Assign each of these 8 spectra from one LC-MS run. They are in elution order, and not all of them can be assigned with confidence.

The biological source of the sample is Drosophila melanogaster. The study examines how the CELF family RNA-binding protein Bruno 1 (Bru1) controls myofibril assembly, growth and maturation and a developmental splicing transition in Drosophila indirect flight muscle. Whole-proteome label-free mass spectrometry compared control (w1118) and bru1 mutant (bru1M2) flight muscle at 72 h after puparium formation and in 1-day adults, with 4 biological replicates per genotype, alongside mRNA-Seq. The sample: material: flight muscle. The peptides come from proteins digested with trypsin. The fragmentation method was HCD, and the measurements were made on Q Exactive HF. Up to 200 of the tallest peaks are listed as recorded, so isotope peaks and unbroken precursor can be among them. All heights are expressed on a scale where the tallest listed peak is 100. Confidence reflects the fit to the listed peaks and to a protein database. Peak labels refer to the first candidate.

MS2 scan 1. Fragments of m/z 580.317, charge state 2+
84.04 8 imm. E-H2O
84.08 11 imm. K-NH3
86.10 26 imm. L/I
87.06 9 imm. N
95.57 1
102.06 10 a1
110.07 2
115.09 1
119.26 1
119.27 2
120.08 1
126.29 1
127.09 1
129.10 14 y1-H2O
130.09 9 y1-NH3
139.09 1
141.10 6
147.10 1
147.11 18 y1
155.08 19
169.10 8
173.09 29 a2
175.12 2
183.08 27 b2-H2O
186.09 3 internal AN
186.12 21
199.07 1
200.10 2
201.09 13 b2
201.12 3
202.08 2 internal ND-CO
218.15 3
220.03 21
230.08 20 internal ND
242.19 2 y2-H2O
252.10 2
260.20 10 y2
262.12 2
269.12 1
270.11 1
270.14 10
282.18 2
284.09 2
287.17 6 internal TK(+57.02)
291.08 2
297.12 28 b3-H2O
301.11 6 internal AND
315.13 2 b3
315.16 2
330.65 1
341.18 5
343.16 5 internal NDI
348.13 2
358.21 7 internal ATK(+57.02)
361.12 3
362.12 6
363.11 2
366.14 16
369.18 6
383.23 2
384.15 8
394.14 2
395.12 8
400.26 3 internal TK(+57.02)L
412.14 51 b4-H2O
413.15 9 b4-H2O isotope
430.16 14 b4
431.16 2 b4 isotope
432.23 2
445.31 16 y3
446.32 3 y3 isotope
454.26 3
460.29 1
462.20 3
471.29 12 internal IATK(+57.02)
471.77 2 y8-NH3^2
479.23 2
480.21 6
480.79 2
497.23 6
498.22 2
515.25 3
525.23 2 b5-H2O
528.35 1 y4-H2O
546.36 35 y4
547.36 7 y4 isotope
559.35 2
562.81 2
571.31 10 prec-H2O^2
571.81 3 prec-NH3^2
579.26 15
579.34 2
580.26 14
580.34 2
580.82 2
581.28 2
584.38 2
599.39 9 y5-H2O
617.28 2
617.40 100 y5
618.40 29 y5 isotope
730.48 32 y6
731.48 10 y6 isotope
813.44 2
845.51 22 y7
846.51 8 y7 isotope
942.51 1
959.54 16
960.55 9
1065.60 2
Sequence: EANDIATK(+57.02)LK (prob. 90%)
Theoretical neutral mass: 1158.6245 Da

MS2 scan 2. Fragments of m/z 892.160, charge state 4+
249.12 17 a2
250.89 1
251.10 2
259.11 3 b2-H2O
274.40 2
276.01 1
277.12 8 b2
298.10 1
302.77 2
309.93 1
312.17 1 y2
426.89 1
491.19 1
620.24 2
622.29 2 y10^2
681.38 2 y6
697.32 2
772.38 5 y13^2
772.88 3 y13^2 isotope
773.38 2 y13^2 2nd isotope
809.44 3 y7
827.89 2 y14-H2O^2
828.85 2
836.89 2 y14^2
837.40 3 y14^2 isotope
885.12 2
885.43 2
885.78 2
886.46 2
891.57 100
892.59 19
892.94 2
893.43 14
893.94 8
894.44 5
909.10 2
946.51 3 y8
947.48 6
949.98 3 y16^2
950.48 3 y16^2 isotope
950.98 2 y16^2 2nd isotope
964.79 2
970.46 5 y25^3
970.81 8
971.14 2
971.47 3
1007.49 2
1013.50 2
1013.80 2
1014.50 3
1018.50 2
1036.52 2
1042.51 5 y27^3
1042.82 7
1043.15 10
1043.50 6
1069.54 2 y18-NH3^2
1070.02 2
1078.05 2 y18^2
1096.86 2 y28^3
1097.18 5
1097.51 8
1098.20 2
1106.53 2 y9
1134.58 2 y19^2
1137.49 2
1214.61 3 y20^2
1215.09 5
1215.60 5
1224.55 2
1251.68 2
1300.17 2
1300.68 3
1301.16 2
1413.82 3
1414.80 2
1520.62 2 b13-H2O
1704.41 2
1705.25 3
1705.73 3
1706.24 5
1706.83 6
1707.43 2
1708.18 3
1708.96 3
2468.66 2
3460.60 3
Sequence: EFYSEADASHC(+57.02)IQQILESVNHC(+57.02)HQNGVVHR as its M+1 isotope (prob. 90%)
Theoretical neutral mass: 3563.6059 Da

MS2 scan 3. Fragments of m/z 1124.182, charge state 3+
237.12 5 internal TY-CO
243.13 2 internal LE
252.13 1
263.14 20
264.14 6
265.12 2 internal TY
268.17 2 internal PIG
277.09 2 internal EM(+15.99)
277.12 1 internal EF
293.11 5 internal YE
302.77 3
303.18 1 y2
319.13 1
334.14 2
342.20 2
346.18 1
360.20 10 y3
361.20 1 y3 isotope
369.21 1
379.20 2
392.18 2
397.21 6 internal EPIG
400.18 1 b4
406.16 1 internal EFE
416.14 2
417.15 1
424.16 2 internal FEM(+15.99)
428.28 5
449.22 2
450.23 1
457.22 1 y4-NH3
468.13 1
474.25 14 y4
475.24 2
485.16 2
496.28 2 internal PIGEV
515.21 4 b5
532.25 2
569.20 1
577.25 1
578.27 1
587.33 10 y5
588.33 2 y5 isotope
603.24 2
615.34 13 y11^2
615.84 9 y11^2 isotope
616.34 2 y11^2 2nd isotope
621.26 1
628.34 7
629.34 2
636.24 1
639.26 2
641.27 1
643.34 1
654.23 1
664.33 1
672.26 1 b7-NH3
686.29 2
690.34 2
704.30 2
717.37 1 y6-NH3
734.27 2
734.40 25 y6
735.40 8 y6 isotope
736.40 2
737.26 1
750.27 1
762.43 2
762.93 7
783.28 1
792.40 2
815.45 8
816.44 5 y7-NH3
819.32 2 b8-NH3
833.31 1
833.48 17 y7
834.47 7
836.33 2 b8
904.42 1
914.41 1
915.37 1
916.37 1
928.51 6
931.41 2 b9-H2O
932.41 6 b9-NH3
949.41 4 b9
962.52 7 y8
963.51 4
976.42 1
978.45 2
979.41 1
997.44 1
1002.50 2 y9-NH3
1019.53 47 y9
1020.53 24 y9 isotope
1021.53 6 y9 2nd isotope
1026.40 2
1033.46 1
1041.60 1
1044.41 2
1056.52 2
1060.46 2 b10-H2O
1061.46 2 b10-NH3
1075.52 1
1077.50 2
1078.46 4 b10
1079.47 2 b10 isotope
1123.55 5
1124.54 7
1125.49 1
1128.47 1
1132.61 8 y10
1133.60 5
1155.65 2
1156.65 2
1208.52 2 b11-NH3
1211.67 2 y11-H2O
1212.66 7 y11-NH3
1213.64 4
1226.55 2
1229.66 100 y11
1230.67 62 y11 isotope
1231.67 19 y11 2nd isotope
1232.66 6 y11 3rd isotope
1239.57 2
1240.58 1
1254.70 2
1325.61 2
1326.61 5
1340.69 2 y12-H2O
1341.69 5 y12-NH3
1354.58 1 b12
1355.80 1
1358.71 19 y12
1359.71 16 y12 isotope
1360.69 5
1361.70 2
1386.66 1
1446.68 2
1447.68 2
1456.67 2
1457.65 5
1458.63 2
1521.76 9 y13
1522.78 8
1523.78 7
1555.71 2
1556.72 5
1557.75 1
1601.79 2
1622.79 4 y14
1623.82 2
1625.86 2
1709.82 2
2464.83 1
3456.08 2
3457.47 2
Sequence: VEGNDSSFLEFEM(+15.99)TGSTYEPIGEVFLNGQR as its M+2 isotope (prob. 99%)
Theoretical neutral mass: 3367.5191 Da
From protein: Calcium-transporting ATPase sarcoplasmic/endoplasmic reticulum type (SERCA, P22700)

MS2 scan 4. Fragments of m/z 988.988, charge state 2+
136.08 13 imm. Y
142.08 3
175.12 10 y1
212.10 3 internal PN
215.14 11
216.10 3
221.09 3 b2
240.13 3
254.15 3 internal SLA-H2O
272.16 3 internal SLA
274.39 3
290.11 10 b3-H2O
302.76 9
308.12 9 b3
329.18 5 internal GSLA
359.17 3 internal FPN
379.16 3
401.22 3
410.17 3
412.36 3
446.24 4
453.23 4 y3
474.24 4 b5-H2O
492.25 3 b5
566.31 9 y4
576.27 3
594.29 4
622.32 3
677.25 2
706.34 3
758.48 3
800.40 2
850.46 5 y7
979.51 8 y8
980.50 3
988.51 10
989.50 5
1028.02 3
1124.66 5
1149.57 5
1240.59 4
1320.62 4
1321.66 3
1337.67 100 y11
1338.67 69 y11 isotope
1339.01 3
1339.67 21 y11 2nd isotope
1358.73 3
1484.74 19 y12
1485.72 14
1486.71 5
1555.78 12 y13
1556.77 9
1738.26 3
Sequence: YGSLAFPNFEQGVLFMR as its M+1 isotope (prob. 99%)
Theoretical neutral mass: 1974.9662 Da

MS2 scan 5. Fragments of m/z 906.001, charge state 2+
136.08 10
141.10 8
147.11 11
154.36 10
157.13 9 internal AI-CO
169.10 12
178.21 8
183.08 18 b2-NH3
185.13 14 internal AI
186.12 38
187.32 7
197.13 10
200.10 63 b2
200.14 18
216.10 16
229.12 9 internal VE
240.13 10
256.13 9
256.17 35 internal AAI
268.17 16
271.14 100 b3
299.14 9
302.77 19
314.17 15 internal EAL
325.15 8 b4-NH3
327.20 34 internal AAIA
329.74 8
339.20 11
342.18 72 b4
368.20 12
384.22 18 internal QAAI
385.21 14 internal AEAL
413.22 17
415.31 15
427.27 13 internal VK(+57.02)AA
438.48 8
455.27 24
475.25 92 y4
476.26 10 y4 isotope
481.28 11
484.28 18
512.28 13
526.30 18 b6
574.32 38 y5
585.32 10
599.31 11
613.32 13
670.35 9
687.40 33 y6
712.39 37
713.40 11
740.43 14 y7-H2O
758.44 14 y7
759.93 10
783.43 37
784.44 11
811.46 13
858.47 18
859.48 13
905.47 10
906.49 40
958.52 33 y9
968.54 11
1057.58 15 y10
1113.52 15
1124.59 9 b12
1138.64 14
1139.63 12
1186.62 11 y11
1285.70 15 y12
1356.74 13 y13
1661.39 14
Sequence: AQAAIAVEVAEALVK(+57.02)AAE (prob. 65%)

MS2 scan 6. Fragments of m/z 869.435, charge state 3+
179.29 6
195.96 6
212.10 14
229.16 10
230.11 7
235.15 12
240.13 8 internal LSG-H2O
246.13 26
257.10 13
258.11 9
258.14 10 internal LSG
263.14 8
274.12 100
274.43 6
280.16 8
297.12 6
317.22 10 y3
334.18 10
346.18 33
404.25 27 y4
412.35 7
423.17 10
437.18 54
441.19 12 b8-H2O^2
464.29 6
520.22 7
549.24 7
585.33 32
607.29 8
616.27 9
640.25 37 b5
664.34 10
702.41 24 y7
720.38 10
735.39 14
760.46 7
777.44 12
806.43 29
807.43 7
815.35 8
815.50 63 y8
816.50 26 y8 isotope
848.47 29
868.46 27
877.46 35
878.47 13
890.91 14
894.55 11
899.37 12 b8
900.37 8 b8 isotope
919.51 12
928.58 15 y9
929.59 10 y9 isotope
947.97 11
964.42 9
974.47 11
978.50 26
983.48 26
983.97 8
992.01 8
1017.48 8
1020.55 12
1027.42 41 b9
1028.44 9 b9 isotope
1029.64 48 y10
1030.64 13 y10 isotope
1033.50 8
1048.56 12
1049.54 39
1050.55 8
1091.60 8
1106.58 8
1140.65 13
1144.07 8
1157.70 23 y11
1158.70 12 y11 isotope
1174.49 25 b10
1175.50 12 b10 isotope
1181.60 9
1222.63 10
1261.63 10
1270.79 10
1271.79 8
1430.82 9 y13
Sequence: HENC(+57.02)VSTAQFC(+57.02)LQTILNALSGLK as its M+2 isotope (prob. 99%)
Theoretical neutral mass: 2603.2836 Da
From protein: SD10334p (unc-45, Q960B1)

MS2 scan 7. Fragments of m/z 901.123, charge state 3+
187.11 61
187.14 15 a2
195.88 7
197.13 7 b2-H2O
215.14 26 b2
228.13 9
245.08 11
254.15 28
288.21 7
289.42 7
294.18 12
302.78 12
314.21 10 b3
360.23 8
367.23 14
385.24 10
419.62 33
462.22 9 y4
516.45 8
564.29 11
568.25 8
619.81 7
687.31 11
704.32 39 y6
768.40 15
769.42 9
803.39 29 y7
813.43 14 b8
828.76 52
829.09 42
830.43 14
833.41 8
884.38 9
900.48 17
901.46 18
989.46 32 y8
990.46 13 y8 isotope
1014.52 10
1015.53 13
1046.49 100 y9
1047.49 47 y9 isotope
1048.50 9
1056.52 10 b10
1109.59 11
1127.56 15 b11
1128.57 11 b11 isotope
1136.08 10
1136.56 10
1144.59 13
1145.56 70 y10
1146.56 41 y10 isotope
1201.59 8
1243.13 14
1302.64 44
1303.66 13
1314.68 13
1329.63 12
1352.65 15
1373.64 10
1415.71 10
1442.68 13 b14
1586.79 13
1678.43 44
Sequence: TLVQSQGVQDALDSLVGWVNQAEDK as its M+1 isotope (prob. 99%)
Theoretical neutral mass: 2699.3402 Da
From protein: Short stop, isoform H (shot, A1Z9J3)

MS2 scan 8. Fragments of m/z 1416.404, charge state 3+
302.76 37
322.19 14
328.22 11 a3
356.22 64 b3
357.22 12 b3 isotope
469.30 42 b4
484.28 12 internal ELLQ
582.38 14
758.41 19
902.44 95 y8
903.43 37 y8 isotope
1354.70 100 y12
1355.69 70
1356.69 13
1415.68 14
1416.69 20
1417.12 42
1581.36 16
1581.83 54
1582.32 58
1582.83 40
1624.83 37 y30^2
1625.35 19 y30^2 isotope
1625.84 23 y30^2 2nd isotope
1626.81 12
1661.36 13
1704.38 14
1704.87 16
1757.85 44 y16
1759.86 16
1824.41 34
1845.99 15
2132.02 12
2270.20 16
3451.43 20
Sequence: LLELLQESASPLGVGIEEVHFLLGSC(+57.02)VPELLPAQSSQER as its M+2 isotope (prob. 35%); else LLELLQ(+0.98)ESASPLGVGIEEVHFLLGSC(+57.02)VPELLPAQSSQER as its M+1 isotope (prob. 25%)